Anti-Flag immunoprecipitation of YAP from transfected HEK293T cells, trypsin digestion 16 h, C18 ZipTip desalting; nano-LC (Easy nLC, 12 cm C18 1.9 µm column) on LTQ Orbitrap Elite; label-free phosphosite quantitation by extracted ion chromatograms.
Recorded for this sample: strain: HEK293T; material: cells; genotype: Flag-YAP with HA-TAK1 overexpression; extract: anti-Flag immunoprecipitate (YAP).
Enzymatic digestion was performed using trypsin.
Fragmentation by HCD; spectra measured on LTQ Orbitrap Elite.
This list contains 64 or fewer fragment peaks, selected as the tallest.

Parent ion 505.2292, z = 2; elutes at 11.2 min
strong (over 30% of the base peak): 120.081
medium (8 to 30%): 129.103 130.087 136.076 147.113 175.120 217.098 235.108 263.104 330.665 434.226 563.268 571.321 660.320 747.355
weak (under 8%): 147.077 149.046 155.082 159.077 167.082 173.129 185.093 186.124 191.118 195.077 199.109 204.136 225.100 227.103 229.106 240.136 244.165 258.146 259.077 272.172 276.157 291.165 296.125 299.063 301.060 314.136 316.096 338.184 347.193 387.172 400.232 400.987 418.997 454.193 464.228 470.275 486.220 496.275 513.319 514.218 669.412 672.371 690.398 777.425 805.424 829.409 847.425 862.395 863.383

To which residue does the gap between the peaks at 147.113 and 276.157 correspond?
The observed gap, 129.044, agrees with the residue mass of glutamate (E), 129.043.

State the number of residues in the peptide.
9 residues long.

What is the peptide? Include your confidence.
FDSPESAEK [99%]

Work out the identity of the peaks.
120.081  immonium F
129.103  y1-H2O
130.087  y1-NH3
147.113  y1
159.077  int. SA
167.082  int. SP-H2O
185.093  int. SP
199.109  int. PE-CO
227.103  int. PE
235.108  a2
258.146  y2-H2O
263.104  b2
276.157  y2
296.125  int. SPE-H2O
314.136  int. SPE
330.665  y6 2+
347.193  y3
434.226  y4
514.218  int. PESAE
563.268  y5
660.320  y6
747.355  y7

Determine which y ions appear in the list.
y1, y2, y3, y4, y5, y6 and y7.